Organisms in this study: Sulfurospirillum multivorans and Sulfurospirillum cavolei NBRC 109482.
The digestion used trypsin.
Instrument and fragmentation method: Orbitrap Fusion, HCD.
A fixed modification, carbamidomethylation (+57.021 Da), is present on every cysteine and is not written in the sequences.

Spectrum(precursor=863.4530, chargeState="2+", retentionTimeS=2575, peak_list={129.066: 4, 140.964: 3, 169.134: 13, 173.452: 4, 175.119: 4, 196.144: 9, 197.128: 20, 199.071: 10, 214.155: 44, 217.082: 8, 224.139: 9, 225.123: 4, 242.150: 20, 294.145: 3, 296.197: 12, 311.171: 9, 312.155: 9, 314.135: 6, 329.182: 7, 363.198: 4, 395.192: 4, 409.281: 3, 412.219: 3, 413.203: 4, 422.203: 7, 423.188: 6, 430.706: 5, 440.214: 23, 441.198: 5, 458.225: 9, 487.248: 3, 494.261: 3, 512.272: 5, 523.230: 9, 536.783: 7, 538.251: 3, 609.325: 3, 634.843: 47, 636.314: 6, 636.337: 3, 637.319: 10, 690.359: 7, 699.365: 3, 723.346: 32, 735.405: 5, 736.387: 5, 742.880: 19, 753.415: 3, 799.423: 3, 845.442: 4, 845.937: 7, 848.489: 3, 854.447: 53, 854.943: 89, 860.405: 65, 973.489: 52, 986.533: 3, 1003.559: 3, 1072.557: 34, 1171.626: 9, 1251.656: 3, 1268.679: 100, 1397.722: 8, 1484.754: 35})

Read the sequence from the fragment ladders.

Precursor m/z 863.4530 at 2+ works out to 1724.891 Da neutral mass.

Series: y; read from: C-terminus; start: water plus a proton (19.018):
y1 175.119: +156.101 = R
y3 363.198: +188.079 = perhaps G + M, or S + T (order unknown)
y4 523.230: +160.032 = C(+57.02)
y5 636.314: +113.084 = L/I
y6 723.346: +87.032 = S
y7 860.405: +137.059 = H
y8 973.489: +113.084 = L/I
y9 1072.557: +99.068 = V
y10 1171.626: +99.069 = V
y11 1268.679: +97.053 = P
y12 1397.722: +129.043 = E
y13 1484.754: +87.032 = S
Step from the final y ion to the whole peptide (MH+): 241.14 = perhaps L/I + Q (order unknown)

Here is the b series, read from the N-terminus and starting from a proton (1.007):
b2 242.150: +241.143 = perhaps L/I + Q (order unknown)
b3 329.182: +87.032 = S
b4 458.225: +129.043 = E
b? 753.415: +295.190 = a gap, not read here
b? 1003.559: +250.144 = perhaps H + L/I (order unknown)

Combined: <241.143>SEPVVLHSLC<188.079>R. These steps give only the mass of each gap. L = Leu or Ile.

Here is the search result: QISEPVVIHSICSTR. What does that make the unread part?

Gap 241.143 -> QI (241.143)
Gap 188.079 -> ST (188.080)
The peptide's calculated mass is 1724.888 Da.

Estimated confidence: 0.99
Identified fragments:
- 169.134: int PV-28
- 175.119: y1
- 197.128: int PV
- 199.071: int SE-18
- 214.155: a2
- 217.082: int SE
- 224.139: b2-18
- 225.123: b2-17
- 242.150: b2
- 296.197: int PVV
- 311.171: b3-18
- 312.155: b3-17
- 314.135: int SEP
- 329.182: b3
- 363.198: y3
- 409.281: int PVVI
- 413.203: int SEPV
- 430.706: y7^2
- 440.214: b4-18
- 441.198: b4-17
- 458.225: b4
- 487.248: y8^2
- 523.230: y4
- 536.783: y9^2
- 538.251: b5-17
- 634.843: y11^2
- 636.314: y5
- 636.337: b6-18
- 637.319: b6-17
- 690.359: y12-18^2
- 699.365: y12^2
- 723.346: y6
- 735.405: b7-18
- 736.387: b7-17
- 742.880: y13^2
- 753.415: b7
- 799.423: y14^2
- 848.489: b8-18
- 854.447: p-18^2
- 854.943: p-17^2
- 860.405: y7
- 973.489: y8
- 986.533: b9-17
- 1003.559: b9
- 1072.557: y9
- 1171.626: y10
- 1251.656: y11-17
- 1268.679: y11
- 1397.722: y12
- 1484.754: y13